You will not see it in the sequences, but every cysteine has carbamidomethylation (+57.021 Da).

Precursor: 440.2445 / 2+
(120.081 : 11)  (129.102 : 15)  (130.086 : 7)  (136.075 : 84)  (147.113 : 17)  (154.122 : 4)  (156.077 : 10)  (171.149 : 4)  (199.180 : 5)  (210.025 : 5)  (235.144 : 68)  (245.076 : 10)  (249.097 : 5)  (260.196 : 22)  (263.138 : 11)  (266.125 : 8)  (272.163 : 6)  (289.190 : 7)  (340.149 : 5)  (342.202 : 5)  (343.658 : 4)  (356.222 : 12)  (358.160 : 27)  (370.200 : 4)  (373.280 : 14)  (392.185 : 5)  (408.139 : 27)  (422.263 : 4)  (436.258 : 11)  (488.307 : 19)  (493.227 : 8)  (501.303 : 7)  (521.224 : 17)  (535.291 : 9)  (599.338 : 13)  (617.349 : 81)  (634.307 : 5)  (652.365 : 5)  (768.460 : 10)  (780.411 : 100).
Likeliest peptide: VYEDLLK [0.99]
Modifications: none
Explained intensity: 79%
Bond coverage: 6 of 6
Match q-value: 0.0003
Neutral mass: 878.474 Da
Order taken from the database: none
What each peak is:
  129.102 y1-18
  130.086 y1-17
  136.075 immonium Y
  147.113 y1
  235.144 a2
  245.076 internal ED
  260.196 y2
  263.138 b2
  340.149 internal EDL-18
  342.202 internal DLL
  358.160 internal EDL
  373.280 y3
  392.185 b3
  408.139 internal YED
  488.307 y4
  521.224 internal YEDL
  599.338 y5-18
  617.349 y5
  780.411 y6

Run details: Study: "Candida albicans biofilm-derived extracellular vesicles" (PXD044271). Species sampled: Candida albicans. Digestion enzyme: trypsin. Note that the instrument was Q Exactive HF.